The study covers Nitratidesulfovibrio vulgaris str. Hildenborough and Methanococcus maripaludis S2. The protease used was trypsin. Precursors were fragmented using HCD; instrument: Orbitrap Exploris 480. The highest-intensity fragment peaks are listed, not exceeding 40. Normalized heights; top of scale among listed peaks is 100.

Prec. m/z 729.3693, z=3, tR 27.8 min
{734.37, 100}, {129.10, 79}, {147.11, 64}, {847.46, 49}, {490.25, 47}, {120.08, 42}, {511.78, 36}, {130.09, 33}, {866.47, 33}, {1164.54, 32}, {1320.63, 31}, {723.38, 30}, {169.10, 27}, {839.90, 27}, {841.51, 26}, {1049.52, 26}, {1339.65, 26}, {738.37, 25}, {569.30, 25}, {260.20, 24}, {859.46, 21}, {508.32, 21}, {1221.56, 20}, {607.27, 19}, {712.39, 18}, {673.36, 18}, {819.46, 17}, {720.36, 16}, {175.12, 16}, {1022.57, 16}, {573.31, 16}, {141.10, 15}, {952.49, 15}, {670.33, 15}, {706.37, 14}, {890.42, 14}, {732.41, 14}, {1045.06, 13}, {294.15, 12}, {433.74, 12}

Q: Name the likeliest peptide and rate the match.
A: RMTTPFISDDGVKDDTFIK - very strong, 99%

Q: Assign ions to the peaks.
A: Imm-F = 120.08 | y1-H2O = 129.10 | y1-NH3 = 130.09 | y1 = 147.11 | y2 = 260.20 | b5(2+) = 294.15 | y7(2+) = 433.74 | b4 = 490.25 | y4 = 508.32 | y9(2+) = 511.78 | y10(2+) = 569.30 | y12(2+) = 670.33 | a6 = 706.37 | y6-H2O = 720.36 | b6 = 734.37 | y6 = 738.37 | a7 = 819.46 | b15(2+) = 839.90 | b7 = 847.46 | y7 = 866.47 | b16(2+) = 890.42 | y9 = 1022.57 | b9 = 1049.52 | b10 = 1164.54 | b11 = 1221.56 | b12 = 1320.63 | y12 = 1339.65